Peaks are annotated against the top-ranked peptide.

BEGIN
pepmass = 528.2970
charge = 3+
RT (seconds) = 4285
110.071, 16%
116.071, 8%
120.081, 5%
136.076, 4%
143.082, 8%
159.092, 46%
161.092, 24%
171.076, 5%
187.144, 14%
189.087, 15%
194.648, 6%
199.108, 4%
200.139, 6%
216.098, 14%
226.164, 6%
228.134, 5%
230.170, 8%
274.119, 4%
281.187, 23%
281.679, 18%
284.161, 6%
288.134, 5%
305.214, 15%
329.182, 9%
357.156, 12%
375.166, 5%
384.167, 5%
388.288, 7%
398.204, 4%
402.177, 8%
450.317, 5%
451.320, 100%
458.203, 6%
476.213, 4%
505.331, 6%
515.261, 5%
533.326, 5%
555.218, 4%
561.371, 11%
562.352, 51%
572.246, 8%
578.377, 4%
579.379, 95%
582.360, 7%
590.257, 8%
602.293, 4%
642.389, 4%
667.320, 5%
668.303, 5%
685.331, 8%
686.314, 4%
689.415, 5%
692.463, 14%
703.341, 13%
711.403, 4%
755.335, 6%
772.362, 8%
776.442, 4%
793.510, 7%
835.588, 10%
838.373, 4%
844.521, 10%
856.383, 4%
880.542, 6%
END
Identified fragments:
159.092: imm(W)
161.092: a2
171.076: b2-H2O
189.087: b2
200.139: internal-NL-CO
216.098: internal-TN
226.164: y1 2+
228.134: internal-NL
274.119: internal-SW
281.679: y2-NH3 2+
288.134: internal-WT
305.214: intact tag
329.182: internal-TNL
357.156: b3-H2O
375.166: b3
384.167: internal-WTN-H2O
402.177: internal-WTN
451.320: y1
458.203: b4-H2O
476.213: b4
515.261: internal-WTNL
561.371: y2-H2O
562.352: y2-NH3
572.246: b5-H2O
579.379: y2
590.257: b5
685.331: b6-H2O
686.314: b6-NH3
692.463: y3
703.341: b6
772.362: b7-H2O
793.510: y4
880.542: y5
Peptide candidates:
1. TSWTNLSTIQK(tmtpro) (prob. 0.99)
Chemical formula: C64[13C]7H116N16[15N]2O22 | Error: +0.3 ppm | Measured neutral mass: 1581.869 Da

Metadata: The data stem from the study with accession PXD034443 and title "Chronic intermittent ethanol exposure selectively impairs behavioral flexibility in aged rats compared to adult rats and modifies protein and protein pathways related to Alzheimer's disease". The material is from Rattus norvegicus. Sample conditions: material: hippocampus; time: young adult (8 weeks old at start); tmt mix: ethanol gavage and water gavage rats; fraction: 4. Peptides were generated by digestion with trypsin. The instrument used was Q Exactive HF.